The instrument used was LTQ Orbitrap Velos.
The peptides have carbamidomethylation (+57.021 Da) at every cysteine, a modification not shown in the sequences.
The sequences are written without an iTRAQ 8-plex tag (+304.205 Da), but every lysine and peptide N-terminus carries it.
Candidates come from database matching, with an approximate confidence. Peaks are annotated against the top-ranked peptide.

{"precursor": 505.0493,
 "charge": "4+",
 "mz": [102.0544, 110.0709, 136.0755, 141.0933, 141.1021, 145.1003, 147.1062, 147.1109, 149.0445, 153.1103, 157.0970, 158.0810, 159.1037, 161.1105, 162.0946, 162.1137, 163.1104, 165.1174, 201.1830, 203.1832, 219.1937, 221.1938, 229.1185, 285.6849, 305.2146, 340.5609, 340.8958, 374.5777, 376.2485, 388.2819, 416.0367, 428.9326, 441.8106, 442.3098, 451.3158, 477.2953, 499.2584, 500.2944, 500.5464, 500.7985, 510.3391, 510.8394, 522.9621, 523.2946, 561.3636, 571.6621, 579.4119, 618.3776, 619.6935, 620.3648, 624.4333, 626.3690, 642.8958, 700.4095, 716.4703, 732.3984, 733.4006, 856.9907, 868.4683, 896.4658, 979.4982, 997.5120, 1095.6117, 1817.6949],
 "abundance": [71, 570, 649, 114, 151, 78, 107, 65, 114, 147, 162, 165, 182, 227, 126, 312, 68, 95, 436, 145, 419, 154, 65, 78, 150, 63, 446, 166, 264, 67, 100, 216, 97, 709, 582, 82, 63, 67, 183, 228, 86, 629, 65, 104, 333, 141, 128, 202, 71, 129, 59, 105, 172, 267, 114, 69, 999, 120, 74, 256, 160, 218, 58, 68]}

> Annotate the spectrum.
102.0544 = imm. E, 110.0709 = imm. H, 136.0755 = imm. Y, 229.1185 = int. ID, 305.2146 = intact tag, 340.8958 = y3³⁺, 374.5777 = y4³⁺, 376.2485 = b1, 428.9326 = y5³⁺, 442.3098 = y2²⁺, 451.3158 = y1, 477.2953 = a2, 500.5464 = precursor-H2O⁴⁺, 500.7985 = precursor-NH3⁴⁺, 510.8394 = y3²⁺, 522.9621 = b8³⁺, 523.2946 = b8³⁺ 13C, 561.3636 = y4²⁺, 618.3776 = b3, 642.8958 = y5²⁺, 700.4095 = y6²⁺, 733.4006 = b4, 868.4683 = a5, 896.4658 = b5, 979.4982 = b6-H2O, 997.5120 = b6

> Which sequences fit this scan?
AEIDYTHKK (0.99)

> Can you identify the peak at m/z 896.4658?
The m/z 896.4658 peak is b5, meaning the first 5 residues (AEIDY), charge 1+.

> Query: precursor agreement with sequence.
m/z calculated: 505.0516. Resulting error: -4.5 ppm.